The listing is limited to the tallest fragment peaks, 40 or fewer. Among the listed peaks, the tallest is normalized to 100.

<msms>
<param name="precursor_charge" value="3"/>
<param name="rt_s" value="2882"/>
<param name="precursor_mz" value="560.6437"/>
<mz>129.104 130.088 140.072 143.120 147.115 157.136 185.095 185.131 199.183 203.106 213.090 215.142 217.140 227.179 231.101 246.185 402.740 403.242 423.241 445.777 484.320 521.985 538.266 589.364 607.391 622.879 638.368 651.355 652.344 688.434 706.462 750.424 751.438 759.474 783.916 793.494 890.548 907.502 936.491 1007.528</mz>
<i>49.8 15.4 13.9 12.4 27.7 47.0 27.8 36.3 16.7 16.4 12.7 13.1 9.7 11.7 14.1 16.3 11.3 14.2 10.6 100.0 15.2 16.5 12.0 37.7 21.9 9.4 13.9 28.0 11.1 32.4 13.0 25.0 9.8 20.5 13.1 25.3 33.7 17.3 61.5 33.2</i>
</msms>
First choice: LAGDKLDSEITQYVK, probability 0.90
PTMs: none; Chemical formula: C74H122N18O26; Precursor error: +18.7 ppm; Measured neutral mass: 1678.909 Da; Residues the ladder does not order: G3-E9, I10-Y13
Assignments:
  129.104 y1-H2O
  130.088 y1-NH3
  147.115 y1
  157.136 a2
  185.131 b2
  246.185 y2
  751.438 y6
  783.916 y14^2
Apparently also in the isolation window: IAGEVLDTFR/2 at m/z 560.81, with y3 423.241, y4 538.266, y5 651.355, y6 750.424, y8 936.491, y9 1007.528

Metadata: Sample conditions: material: bacterial cells; medium: meat simulation medium; time: exponential growth phase. Proteolysis was carried out with trypsin. The fragmentation method was HCD, and the measurements were made on Q Exactive HF-X.